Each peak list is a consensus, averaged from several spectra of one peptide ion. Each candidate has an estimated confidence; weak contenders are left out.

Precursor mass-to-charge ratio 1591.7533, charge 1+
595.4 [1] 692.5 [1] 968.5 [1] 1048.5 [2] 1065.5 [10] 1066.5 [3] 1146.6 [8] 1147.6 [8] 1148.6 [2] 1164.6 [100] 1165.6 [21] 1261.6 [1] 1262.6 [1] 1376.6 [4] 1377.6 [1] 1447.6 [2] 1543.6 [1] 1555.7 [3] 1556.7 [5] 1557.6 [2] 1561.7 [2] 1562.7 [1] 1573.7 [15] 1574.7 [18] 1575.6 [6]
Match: GSAPDVPMQNYGSLR
Match confidence: probable
Mods: none
Chemical formula: C67H106N20O23S
Calculated mass: 1590.7460 Da
Source protein: Vitellogenin-2 (VTG2, P02845)
Position in protein: 272-286
Annotated peaks:
- 1065.5: y9
- 1164.6: y10
- 1376.6: y12
- 1447.6: y13
- 1146.6: y10-H2O
- 1573.7: parent-H2O
- 1574.7: parent-NH3
- 1066.5: y9 13C
- 1165.6: y10 13C
- 1377.6: y12 13C

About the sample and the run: The origin of the sample is Gallus gallus. MS/MS fragmentation: CID. Fragments were measured at unit resolution, so match them within 0.5 m/z.